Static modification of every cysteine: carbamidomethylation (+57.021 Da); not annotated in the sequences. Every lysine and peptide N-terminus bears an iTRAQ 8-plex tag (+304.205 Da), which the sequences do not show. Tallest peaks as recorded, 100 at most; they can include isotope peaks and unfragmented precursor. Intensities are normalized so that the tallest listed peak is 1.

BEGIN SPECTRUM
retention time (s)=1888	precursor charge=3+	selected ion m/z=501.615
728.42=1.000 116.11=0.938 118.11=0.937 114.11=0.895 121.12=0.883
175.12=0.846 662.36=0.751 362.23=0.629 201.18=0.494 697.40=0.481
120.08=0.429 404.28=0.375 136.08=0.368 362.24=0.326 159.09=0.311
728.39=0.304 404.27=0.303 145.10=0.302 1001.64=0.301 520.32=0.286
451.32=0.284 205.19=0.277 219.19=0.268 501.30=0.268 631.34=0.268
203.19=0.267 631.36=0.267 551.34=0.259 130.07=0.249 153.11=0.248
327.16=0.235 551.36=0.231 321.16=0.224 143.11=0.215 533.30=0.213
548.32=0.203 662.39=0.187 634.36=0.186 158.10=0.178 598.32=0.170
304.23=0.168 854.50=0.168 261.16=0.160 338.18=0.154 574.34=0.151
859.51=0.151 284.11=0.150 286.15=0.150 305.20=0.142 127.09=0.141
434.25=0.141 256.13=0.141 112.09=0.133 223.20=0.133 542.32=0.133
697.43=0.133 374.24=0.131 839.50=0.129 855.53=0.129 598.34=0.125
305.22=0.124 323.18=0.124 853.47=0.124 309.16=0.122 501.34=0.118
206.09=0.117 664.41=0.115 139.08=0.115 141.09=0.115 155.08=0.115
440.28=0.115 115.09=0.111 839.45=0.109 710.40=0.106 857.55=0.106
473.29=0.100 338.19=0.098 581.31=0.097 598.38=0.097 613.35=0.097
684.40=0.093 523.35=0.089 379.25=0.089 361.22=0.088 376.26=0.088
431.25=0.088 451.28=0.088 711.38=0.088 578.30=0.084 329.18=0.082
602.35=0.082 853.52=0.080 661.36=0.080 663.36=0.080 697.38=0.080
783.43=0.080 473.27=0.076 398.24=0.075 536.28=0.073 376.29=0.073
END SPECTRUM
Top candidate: GWNLPGTAVQR (confidence 99%)
Calculated mass: 1501.8308 Da; Intensity explained: 42%; Bond coverage: 8 of 10; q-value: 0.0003; From protein: N-acetylated alpha-linked acidic dipeptidase 2 (NAALAD2, A0ABI7YRE8); Position in protein: 333-343; Taxon: Felis catus; Observed mass: 1501.823 Da; Residues the ladder does not order: A8-Q10
Fragment matches: {"728.42": "y(7)", "116.11": "tag reporter", "118.11": "tag reporter", "114.11": "tag reporter", "121.12": "tag reporter", "175.12": "y(1)", "662.36": "b(3)", "362.23": "b(1)", "159.09": "imm W", "520.32": "a(2)", "631.36": "y(6)", "548.32": "b(2)", "634.36": "a(3)", "158.10": "y(1)-NH3", "854.50": "b(5)-H2O", "574.34": "y(5)", "286.15": "y(2)-NH3", "256.13": "int(PGT)", "710.40": "y(7)-H2O", "473.29": "y(4)", "613.35": "y(6)-H2O", "711.38": "y(7)-NH3", "329.18": "int(GTAV)", "663.36": "b(3) isotope"}

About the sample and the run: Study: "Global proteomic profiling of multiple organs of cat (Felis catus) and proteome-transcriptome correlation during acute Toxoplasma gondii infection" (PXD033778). Sample species: Felis catus. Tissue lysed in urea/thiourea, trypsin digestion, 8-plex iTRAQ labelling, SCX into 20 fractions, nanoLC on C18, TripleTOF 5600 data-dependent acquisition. Experimental condition: time: 7 days post-infection. The proteins had been digested by trypsin. Acquisition instrument: TripleTOF 5600.